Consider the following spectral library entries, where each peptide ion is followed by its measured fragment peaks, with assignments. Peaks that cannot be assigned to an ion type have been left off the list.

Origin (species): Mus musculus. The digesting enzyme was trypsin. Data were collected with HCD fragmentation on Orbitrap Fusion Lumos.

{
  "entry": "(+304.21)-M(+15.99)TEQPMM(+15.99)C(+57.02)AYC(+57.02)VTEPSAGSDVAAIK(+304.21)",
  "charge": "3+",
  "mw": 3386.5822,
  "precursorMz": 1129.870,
  "x": [136.076, 229.101, 305.214, 308.073, 324.101, 376.136, 451.320, 452.250, 515.211, 536.166, 564.404, 607.203, 618.342, 635.441, 682.340, 706.477, 746.400, 792.388, 805.546, 810.399, 1007.613, 1038.487, 1064.628, 1185.532, 1319.753],
  "RelativeIntensity": [65, 52, 75, 54, 60, 147, 549, 51, 69, 49, 250, 57, 65, 286, 170, 237, 179, 69, 75, 999, 54, 184, 79, 79, 240],
  "assignment": ["imm(Y)", "int(PM)", "whole tag", "int(M(+15.99)C(+57.02))", "int(YC(+57.02))", "int(PMM(+15.99))", "y1", "b1", "int(PSAGSD)", "int(PMM(+15.99)C(+57.02))", "y2", "int(PMM(+15.99)C(+57.02)A)", "b3-CH4SO", "y3", "b3", "y4", "b4-CH4SO", "b4-H2O", "y5", "b4", "y7", "b6", "y8", "b7", "y11"]
}
Estimated probability: 0.95

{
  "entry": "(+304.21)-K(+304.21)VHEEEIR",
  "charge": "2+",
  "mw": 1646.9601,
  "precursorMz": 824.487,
  "x": [175.119, 288.203, 305.214, 417.245, 546.288, 551.848, 672.381, 675.334, 680.889, 737.432, 737.516, 812.391, 815.976, 836.585, 911.460, 973.649, 1102.693, 1231.736, 1332.774, 1360.770],
  "RelativeIntensity": [704, 999, 213, 274, 615, 169, 130, 166, 292, 152, 409, 347, 583, 144, 363, 136, 144, 248, 139, 399],
  "assignment": ["y1", "y2", "whole tag", "y3", "y4", "b4^2", "b6-NH3^2", "y5", "b6^2", "b7^2", "b1", "y6", "precursor-NH3^2", "b2", "y7", "b3", "b4", "b5", "a6", "b6"]
}
Estimated probability: 0.99

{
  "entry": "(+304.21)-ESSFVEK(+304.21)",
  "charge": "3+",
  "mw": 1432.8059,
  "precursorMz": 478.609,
  "x": [102.055, 120.081, 226.163, 281.680, 305.215, 434.258, 451.320, 503.279, 521.287, 562.353, 580.365, 590.311, 608.322, 679.429, 727.397, 737.378, 755.389],
  "RelativeIntensity": [67, 999, 68, 114, 394, 163, 882, 79, 167, 229, 693, 455, 831, 131, 344, 147, 645],
  "assignment": ["imm(E)", "imm(F)", "y1^2", "y2-H2O^2", "whole tag", "b1", "y1", "b2-H2O", "b2", "y2-H2O", "y2", "b3-H2O", "b3", "y3", "a4", "b4-H2O", "b4"]
}
Estimated probability: 0.98

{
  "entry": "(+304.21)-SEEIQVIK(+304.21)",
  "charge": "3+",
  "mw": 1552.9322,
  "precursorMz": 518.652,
  "x": [101.071, 102.055, 242.150, 282.706, 305.215, 392.247, 451.320, 521.290, 564.405, 622.337, 632.322, 650.333, 663.474, 735.422, 745.408, 763.417, 774.506, 791.532, 863.481, 891.476, 990.542],
  "RelativeIntensity": [83, 25, 45, 25, 44, 39, 583, 149, 516, 85, 22, 999, 195, 54, 20, 316, 43, 28, 26, 262, 33],
  "assignment": ["imm(Q)", "imm(E)", "int(IQ)", "y2^2", "whole tag", "b1", "y1", "b2", "y2", "a3", "b3-H2O", "b3", "y3", "a4", "b4-H2O", "b4", "y4-NH3", "y4", "a5", "b5", "b6"]
}
Estimated probability: 0.99

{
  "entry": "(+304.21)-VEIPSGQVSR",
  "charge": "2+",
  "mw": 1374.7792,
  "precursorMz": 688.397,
  "x": [175.119, 245.125, 305.215, 370.173, 376.288, 404.283, 469.242, 533.326, 546.299, 618.416, 646.410, 679.390, 713.360, 730.385, 843.469, 887.518, 972.514, 1015.576],
  "RelativeIntensity": [558, 126, 304, 289, 266, 471, 152, 910, 100, 129, 999, 264, 335, 870, 986, 115, 730, 237],
  "assignment": ["y1", "y2-NH3", "whole tag", "int(PSGQ)", "a1", "b1", "int(PSGQV)", "b2", "y5", "a3", "b3", "precursor-H2O^2", "y7-NH3", "y7", "y8", "b6", "y9", "b7"]
}
Estimated probability: 0.99